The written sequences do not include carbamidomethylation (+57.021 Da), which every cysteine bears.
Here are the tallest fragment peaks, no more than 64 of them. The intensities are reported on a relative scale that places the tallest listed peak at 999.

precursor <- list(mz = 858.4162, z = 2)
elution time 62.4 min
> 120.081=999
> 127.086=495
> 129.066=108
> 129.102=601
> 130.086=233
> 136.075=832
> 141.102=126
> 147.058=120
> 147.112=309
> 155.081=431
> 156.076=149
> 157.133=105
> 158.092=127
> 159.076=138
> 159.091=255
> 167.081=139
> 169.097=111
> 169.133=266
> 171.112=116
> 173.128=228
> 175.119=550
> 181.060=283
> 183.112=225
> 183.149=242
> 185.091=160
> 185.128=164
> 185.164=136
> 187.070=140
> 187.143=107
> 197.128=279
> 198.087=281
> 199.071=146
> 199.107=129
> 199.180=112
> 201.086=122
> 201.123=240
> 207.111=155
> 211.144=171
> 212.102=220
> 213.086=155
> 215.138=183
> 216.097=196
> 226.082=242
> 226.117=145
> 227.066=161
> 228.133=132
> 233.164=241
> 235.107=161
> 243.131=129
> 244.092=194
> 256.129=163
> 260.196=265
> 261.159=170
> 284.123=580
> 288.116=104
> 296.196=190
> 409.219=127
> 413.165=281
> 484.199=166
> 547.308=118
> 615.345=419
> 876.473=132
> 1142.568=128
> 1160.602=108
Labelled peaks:
147.112  y1 +K
260.196  y2 +L
547.308  y5 +SAE
876.473  y8 +ESL
244.092  b2 +QD
129.102  y1-H2O
130.086  y1-NH3
226.082  b2-H2O
227.066  b2-NH3
216.097  a2
Call: QDPGEEAIESLSAELK [probable]
PTMs: none; Formula: C72H118N18O30; Calculated mass: 1714.8261 Da; Precursor error: -4.8 ppm; Explained intensity: 17%; Bonds covered: 5 of 15; Measured neutral mass: 1714.818 Da

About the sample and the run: The proteins underwent trypsin digestion. Fragmentation method: HCD.